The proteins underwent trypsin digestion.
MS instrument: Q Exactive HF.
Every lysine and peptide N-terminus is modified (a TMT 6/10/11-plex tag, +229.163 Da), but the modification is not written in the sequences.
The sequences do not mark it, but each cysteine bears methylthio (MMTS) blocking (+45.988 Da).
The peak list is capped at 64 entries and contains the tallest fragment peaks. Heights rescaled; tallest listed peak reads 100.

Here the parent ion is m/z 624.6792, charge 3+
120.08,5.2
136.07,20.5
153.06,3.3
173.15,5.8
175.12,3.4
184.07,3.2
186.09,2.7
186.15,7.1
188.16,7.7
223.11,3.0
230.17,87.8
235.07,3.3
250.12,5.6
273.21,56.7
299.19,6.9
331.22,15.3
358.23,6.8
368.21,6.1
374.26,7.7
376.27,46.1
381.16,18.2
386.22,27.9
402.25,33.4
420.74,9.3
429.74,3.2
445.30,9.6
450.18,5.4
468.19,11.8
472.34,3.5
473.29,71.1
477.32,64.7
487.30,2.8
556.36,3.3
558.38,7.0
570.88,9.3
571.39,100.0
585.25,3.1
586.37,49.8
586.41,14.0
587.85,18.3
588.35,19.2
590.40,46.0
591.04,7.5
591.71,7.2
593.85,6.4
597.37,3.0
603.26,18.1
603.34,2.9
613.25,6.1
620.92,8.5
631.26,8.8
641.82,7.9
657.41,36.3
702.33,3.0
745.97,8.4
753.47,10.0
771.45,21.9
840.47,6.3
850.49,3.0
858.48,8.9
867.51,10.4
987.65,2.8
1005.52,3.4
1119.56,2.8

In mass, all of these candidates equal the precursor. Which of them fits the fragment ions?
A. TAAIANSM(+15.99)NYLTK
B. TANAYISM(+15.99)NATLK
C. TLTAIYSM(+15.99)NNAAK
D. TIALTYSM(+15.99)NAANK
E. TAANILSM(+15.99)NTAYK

The answer is A.

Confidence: 0.99
Fragment matches:
376.27 → y1+
477.32 → y2+
590.40 → y3+
753.47 → y4+
867.51 → y5+
331.22 → b1+
402.25 → b2+
473.29 → b3+
586.37 → b4+
657.41 → b5+
771.45 → b6+
858.48 → b7+
1005.52 → b8+
1119.56 → b9+
850.49 → y5-NH3+
840.47 → b7-H2O+
374.26 → a2+
445.30 → a3+
558.38 → a4+
603.34 → p-CH4SO+++
186.09 → internal AN
235.07 → internal SM(+15.99)
136.07 → Imm-Y
230.17 → intact tag